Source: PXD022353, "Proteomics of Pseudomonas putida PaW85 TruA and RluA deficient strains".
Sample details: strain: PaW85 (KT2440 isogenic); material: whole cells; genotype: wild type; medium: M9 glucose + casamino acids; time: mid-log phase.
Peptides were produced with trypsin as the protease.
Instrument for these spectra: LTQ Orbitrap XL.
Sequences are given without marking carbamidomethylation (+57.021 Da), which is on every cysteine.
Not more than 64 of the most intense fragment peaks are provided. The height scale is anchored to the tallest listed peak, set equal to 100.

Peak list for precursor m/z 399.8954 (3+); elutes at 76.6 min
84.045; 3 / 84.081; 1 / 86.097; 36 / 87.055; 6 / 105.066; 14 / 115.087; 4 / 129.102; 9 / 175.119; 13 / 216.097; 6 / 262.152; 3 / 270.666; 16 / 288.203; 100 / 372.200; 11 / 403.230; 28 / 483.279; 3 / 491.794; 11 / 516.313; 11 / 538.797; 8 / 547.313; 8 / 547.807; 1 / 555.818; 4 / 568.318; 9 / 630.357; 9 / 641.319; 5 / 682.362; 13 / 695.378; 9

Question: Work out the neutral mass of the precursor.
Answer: The value is 1196.664 Da, the product of (m/z − 1.00728) and 3.

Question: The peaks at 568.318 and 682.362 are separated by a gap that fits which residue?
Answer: A difference of 114.044 is observed; it matches asparagine (N), residue mass 114.043.

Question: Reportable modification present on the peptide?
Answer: No, none to report.

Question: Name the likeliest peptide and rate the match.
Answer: SQRPVNLDLR (0.99)

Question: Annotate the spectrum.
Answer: {"84.045": "immonium Q-17", "86.097": "immonium L/I", "87.055": "immonium N", "175.119": "y_1", "216.097": "b_2", "288.203": "y_2", "372.200": "b_3", "403.230": "y_3", "483.279": "y_8-17^2", "491.794": "y_8^2", "516.313": "y_4", "547.313": "y_9-17^2", "555.818": "y_9^2", "568.318": "b_5", "630.357": "y_5", "682.362": "b_6"}

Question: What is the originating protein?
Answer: Succinate dehydrogenase cytochrome b556 subunit (sdhC, Q88FA5), residues 7 to 16.

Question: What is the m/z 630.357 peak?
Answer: At m/z 630.357 the ion is y_5, which denotes the last 5 residues (NLDLR), charge 1+.